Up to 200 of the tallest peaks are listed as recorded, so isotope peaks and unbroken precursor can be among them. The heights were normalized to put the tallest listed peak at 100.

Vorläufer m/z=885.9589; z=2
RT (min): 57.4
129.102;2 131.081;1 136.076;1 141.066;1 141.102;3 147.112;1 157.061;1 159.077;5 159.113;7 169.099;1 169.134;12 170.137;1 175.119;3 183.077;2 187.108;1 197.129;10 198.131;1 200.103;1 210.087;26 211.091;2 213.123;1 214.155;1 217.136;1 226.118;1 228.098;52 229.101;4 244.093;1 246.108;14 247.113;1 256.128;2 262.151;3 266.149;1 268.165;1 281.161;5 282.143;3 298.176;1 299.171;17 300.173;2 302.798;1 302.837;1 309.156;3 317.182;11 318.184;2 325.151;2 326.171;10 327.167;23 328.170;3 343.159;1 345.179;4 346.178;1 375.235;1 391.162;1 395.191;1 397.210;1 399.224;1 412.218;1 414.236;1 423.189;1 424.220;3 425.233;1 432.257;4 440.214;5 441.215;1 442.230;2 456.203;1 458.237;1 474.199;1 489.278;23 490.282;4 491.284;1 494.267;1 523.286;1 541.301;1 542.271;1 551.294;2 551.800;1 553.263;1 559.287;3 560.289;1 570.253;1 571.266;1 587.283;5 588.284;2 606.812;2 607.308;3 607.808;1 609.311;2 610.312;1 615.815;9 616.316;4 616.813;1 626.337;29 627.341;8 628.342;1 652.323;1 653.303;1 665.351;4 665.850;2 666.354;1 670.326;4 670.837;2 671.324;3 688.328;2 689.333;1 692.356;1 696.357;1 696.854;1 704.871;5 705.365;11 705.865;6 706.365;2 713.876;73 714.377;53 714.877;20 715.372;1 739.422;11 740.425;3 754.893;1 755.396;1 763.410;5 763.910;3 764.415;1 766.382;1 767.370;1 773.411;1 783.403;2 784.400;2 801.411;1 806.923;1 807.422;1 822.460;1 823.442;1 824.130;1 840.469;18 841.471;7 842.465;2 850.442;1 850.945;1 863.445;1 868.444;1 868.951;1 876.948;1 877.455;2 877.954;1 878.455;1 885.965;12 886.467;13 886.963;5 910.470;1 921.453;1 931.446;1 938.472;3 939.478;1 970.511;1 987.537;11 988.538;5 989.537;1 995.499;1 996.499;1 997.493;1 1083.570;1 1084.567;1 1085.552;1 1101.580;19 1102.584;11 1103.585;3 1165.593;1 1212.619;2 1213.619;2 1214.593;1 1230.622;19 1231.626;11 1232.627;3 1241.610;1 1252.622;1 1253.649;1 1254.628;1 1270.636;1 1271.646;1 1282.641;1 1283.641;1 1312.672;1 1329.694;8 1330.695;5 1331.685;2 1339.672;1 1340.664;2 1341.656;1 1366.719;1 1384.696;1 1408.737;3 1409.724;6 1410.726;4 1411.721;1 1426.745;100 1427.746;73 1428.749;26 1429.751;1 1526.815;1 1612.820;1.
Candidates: {"ASSVPVENFTIHGGLSR": "99%"}
Mods: none
Monoisotopic mass: 1769.9060 Da
Precursor mass error: -1.6 ppm
Backbone bonds with an ion: 16 of 16
Protein's organism: Mus musculus
Precursor neutral mass: 1769.903 Da
Termini: one end was not made by the enzyme
Order taken from the database: none
Peak annotations: a2 131.081, b2-H2O 141.066, b2 159.077, SV-CO internal 159.113, SV-H2O internal 169.099, VP-CO internal 169.134, VP-CO internal M+1 170.137, y1 175.119, SV internal 187.108, VP internal 197.129, VP internal M+1 198.131, b3-H2O 228.098, b3-H2O M+1 229.101, EN internal 244.093, b3 246.108, b3 M+1 247.113, y2 262.151, a4 317.182, a4 M+1 318.184, VEN-H2O internal 325.151, PVE internal 326.171, b4-H2O 327.167, b4-H2O M+1 328.170, VEN internal 343.159, b4 345.179, b4 M+1 346.178, y3 375.235, ENF internal 391.162, a5 414.236, b5-H2O 424.220, y4 432.257, PVEN internal 440.214, PVEN internal M+1 441.215, b5 442.230, y5 489.278, y5 M+1 490.282, y5 M+2 491.284, y9++ 494.267, b6-H2O 523.286, b6 541.301, y10++ 551.294, y10++ M+1 551.800, PVENF internal 587.283, PVENF internal M+1 588.284, y11-H2O++ 606.812, y11-NH3++ 607.308, y11-NH3++ M+1 607.808, y6-NH3 609.311, y6-NH3 M+1 610.312, y11++ 615.815, y11++ M+1 616.316, y11++ M+2 616.813, y6 626.337, y6 M+1 627.341, y6 M+2 628.342, y12++ 665.351, y12++ M+1 665.850, y12++ M+2 666.354, PVENFT internal 688.328, PVENFT internal M+1 689.333, y13-H2O++ 704.871, y13-NH3++ 705.365, y13-NH3++ M+1 705.865, y13-NH3++ M+2 706.365, y13++ 713.876, y13++ M+1 714.377, y13++ M+2 714.877, y13++ M+3 715.372, y7 739.422, y7 M+1 740.425, y14-NH3++ 754.893, y14-NH3++ M+1 755.396, y14++ 763.410, y14++ M+1 763.910, y14++ M+2 764.415, y15++ 806.923, y15++ M+1 807.422, y8-H2O 822.460, y8-NH3 823.442, y8 840.469, y8 M+1 841.471, y16++ 850.442, y16++ M+1 850.945, prec-H2O++ 876.948, prec-NH3++ 877.455, prec-NH3++ M+1 877.954, prec-NH3++ M+2 878.455, prec++ 885.965, prec++ M+1 886.467, prec++ M+2 886.963, b9 931.446, y9-NH3 970.511, y9 987.537, y9 M+1 988.538, y9 M+2 989.537, y10-H2O 1083.570, y10 1101.580, y10 M+1 1102.584, y10 M+2 1103.585, y11-H2O 1212.619, y11-H2O M+1 1213.619, y11 1230.622, y11 M+1 1231.626, y11 M+2 1232.627, b12 1282.641, b12 M+1 1283.641, y12-NH3 1312.672, y12 1329.694, y12 M+1 1330.695, b13 1339.672, y13-H2O 1408.737, y13-NH3 1409.724, y13-NH3 M+1 1410.726, y13-NH3 M+2 1411.721, y13 1426.745, y13 M+1 1427.746, y13 M+2 1428.749, y13 M+3 1429.751

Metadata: The biological source of the sample is Mus musculus. The sample: strain: NRAS-mutated mouse melanoma cells; material: cultured melanoma cells; medium: HAM F-12 with 10% fetal bovine serum; extract: anti-ARAF immunoprecipitation, on-bead tryptic digest. Proteins were proteolysed with trypsin. Tandem mass spectra were obtained on Q Exactive HF-X by means of HCD fragmentation.